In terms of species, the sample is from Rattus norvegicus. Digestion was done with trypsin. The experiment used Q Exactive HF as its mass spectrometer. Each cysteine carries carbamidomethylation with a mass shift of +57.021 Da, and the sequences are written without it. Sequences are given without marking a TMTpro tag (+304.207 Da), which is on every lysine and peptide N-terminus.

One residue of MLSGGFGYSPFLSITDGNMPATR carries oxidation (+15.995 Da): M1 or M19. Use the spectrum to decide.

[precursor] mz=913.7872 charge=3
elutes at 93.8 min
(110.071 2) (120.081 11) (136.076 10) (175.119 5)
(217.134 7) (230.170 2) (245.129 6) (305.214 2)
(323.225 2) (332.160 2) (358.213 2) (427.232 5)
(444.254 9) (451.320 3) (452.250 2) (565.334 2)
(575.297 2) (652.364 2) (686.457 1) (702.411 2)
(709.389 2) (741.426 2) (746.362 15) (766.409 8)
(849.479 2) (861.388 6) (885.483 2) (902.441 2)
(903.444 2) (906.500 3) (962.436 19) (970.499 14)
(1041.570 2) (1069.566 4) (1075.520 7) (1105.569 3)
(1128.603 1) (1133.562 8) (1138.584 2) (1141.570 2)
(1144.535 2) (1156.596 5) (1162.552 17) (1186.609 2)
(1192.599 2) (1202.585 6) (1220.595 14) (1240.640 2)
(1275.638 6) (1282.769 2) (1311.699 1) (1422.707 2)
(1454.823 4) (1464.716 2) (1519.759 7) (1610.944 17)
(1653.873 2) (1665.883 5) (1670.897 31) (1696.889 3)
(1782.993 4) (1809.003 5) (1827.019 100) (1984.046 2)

The answer is M1, corresponding to M(ox)LSGGFGYSPFLSITDGNMPATR. On the basis of y(7) at 746.362, y(9) at 962.436 and y(11) at 1162.552, the site that fits is M1, not M19.

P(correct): 0.99
Marked peaks: imm F (120.081), imm Y (136.076), y(1) (175.119), internal PF-28 (217.134), internal PF (245.129), intact tag (305.214), internal SPF (332.160), internal PFL (358.213), y(4)-17 (427.232), y(4) (444.254), b(1) (452.250), b(2) (565.334), y(5) (575.297), b(3) (652.364), b(5)-64 (702.411), b(4) (709.389), y(7) (746.362), b(5) (766.409), b(6)-64 (849.479), y(8) (861.388), b(7)-64 (906.500), y(9) (962.436), b(7) (970.499), b(8)-64 (1069.566), y(10) (1075.520), a(8) (1105.569), b(8) (1133.562), b(9)-64 (1156.596), y(11) (1162.552), a(9) (1192.599), b(9)-18 (1202.585), b(9) (1220.595), y(12) (1275.638), y(13) (1422.707), b(11) (1464.716), y(14) (1519.759)